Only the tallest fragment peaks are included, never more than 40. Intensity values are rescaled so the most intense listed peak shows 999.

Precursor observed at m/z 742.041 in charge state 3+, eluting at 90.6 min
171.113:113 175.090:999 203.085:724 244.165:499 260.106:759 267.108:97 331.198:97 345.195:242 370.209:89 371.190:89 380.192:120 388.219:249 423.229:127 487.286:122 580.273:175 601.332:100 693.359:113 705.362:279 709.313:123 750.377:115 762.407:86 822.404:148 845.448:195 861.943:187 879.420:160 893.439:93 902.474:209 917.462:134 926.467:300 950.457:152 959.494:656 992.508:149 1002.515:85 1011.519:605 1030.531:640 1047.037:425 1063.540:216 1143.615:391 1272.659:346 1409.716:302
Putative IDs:
* MAGLEAEIHELAGGPFNVGSPK [99%]
Modifications: none; Matched intensity: 83%; Bond coverage: 17 of 21; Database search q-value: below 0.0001; Species: Paracoccus denitrificans; Observed mass: 2223.101 Da
Peak annotations: a2 175.090, b3 260.106, b2 203.085, y10 959.494, y11 1030.531, y20^2 1011.519, y2 244.165, y21^2 1047.037, y12 1143.615, y13 1272.659, y14 1409.716, y18^2 926.467, y14^2 705.362, y4 388.219, y9 902.474, y8 845.448, y17^2 861.943, y18-18^2 917.462, y8^2 423.229, y5 487.286, int. EIH 380.192, int. GL 171.113, y6 601.332, y3 331.198, int. HE 267.108, y4-18 370.209, y4-17 371.190, y20-18^2 1002.515

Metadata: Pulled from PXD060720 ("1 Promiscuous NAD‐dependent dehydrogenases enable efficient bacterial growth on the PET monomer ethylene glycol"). Source organism: Paracoccus denitrificans SD1. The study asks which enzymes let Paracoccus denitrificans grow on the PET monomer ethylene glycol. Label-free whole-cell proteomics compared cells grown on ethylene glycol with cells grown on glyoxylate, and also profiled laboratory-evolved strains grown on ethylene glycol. Sample details: material: cells. Digest: trypsin. Mass spectrometer: Orbitrap Exploris 480. Fragmentation method: HCD.